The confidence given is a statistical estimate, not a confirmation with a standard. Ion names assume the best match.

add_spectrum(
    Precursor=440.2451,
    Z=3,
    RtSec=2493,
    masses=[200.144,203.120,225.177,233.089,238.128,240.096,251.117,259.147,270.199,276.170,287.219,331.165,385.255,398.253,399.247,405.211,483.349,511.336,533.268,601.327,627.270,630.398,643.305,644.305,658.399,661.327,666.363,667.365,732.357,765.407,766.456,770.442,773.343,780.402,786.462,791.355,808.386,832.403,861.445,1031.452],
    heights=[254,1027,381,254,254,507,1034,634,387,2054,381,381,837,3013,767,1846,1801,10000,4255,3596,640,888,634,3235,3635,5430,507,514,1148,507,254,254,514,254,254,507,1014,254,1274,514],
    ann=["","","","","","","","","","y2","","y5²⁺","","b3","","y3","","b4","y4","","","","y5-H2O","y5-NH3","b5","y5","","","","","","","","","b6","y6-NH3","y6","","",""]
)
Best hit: RLQLFQQETR, probability 0.99
Precursor error: -1.4 ppm
Backbone bonds with an ion: 6 of 9
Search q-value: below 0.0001

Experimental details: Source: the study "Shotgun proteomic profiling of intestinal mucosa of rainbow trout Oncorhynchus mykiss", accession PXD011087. organism=Oncorhynchus mykiss. Sample details: material: posterior intestinal mucosa; treatment: Yersinia ruckeri biotype 1 (CSF007-82) bath exposure; time: 3 days post exposure; extract: FASP tryptic digest. The sample was digested using trypsin. MS/MS acquired on TripleTOF 5600.